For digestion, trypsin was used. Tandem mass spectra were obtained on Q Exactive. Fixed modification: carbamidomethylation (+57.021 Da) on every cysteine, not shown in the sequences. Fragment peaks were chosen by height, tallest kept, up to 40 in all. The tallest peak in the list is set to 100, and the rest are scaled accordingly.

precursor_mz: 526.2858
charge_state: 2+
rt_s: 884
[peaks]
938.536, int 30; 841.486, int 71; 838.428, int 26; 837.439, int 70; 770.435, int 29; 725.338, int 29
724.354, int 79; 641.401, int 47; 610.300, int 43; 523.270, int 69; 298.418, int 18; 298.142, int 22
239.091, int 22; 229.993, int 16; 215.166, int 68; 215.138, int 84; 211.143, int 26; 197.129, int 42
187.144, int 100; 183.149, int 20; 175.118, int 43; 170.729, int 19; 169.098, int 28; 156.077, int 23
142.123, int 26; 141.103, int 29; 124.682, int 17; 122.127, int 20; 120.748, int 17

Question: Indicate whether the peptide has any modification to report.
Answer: None to report.

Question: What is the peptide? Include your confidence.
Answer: LTLNSPHNR (almost certain)

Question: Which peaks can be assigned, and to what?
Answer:
mz,ion
175.12,y1
523.27,y4
610.30,y5
724.35,y6
837.44,y7
215.14,b2
197.13,b2-18
187.14,a2

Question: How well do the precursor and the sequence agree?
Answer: Using the theoretical m/z of 526.2858, one obtains an error of 0.0 ppm.